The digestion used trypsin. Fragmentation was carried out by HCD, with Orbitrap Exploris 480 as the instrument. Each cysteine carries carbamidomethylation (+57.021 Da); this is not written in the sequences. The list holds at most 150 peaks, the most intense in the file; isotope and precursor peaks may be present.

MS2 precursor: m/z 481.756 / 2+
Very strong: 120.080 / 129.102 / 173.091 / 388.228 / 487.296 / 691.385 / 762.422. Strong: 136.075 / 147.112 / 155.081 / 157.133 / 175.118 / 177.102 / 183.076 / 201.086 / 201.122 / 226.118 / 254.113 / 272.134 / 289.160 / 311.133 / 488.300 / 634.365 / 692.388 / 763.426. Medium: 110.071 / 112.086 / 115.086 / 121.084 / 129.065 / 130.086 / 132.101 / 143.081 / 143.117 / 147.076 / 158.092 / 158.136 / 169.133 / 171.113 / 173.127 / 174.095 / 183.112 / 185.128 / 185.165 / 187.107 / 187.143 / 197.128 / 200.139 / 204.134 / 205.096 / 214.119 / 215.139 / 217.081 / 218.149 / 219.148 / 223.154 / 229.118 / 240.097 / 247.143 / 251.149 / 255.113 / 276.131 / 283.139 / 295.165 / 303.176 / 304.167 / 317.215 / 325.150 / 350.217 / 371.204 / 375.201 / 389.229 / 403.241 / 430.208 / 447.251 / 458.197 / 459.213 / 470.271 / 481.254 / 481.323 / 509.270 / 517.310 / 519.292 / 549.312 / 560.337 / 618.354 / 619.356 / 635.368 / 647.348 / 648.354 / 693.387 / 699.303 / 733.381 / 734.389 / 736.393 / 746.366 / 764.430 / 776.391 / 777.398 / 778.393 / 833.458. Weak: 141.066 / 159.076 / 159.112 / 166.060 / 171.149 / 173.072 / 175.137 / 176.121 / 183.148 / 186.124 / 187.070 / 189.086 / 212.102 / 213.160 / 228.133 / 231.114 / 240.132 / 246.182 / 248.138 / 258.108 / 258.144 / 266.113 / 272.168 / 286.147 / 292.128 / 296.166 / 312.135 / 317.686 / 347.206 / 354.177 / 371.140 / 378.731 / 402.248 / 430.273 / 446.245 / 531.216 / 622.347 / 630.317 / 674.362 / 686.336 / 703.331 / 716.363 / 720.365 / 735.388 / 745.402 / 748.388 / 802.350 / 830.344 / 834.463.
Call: EAAGFVVNR
Reliability: almost certain, 99%
Other candidates: n/a
Modified residues: none | Elemental formula: C42H67N13O13 | Intensity explained: 59% | Backbone bonds with an ion: 8 of 8 | Neutral mass: 961.497 Da | Termini: one end was not made by the enzyme | Residues the ladder does not order: none
Peak annotations:
112.086,Imm-R-NH3
115.086,internal AA-CO
120.080,Imm-F
121.084,Imm-F isotope
129.065,internal AG
143.081,internal AA
158.092,y1-NH3
173.091,a2
174.095,a2 isotope
175.118,y1
176.121,y1 isotope
177.102,internal GF-CO
183.076,b2-H2O
186.124,internal VN-CO
201.086,b2
205.096,internal GF
214.119,internal VN
219.148,internal FV-CO
247.143,internal FV
254.113,b3-H2O
255.113,b3-H2O isotope
272.134,y2-NH3
276.131,internal AGF
289.160,y2
304.167,internal GFV
311.133,b4-H2O
312.135,b4-H2O isotope
317.686,y5(2+)
371.204,y3-NH3
375.201,internal AGFV
388.228,y3
389.229,y3 isotope
458.197,b5-H2O
470.271,y4-NH3
487.296,y4
488.300,y4 isotope
634.365,y5
635.368,y5 isotope
674.362,y6-NH3
691.385,y6
692.388,y6 isotope
693.387,y6 2nd isotope
745.402,y7-NH3
762.422,y7
763.426,y7 isotope
764.430,y7 2nd isotope
833.458,y8
834.463,y8 isotope